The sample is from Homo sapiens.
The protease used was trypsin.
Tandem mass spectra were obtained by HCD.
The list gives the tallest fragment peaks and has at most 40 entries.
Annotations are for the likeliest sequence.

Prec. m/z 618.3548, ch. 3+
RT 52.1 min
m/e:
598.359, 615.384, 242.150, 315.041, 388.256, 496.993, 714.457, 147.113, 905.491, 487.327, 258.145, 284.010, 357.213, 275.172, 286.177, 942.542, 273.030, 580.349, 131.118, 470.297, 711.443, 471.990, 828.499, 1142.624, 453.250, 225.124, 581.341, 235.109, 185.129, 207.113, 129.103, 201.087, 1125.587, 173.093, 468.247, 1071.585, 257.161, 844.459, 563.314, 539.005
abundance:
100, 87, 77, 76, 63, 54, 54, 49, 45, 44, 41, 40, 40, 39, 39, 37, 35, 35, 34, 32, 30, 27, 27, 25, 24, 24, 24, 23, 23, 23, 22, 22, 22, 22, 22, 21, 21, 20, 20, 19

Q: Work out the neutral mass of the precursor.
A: The calculation (m/z − 1.00728) × 3 returns 1852.043 Da.

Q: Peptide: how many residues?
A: Residues: 17.

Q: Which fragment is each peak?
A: y1 +K 147.11 | y2 +Q 275.17 | y3 +L 388.26 | y4 +V 487.33 | y5 +Q 615.38 | y6 +V 714.46 | y7 +N 828.50 | y8 +N 942.54 | y9 +E 1071.59 | y10 +A 1142.62 | b2 +LQ 242.15 | b6 598.36 | b7 +I 711.44 | y1-H2O 129.10 | y2-H2O 257.16 | y2-NH3 258.15 | y4-NH3 470.30 | y10-NH3 1125.59 | b2-NH3 225.12 | b6-H2O 580.35 | int. TA 173.09 | int. AL 185.13 | int. AE 201.09 | int. TAL 286.18 | int. TALA 357.21

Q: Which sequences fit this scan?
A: LQTALAIAENNVQVLQK (prob. 99%)

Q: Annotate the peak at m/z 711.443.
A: The ion observed at m/z 711.443 is b7. It represents the first 7 residues (LQTALAI), charge 1+.

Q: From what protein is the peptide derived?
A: Protein FAM184A (FAM184A, Q8NB25), residues 326 to 342.

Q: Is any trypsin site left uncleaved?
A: No, none.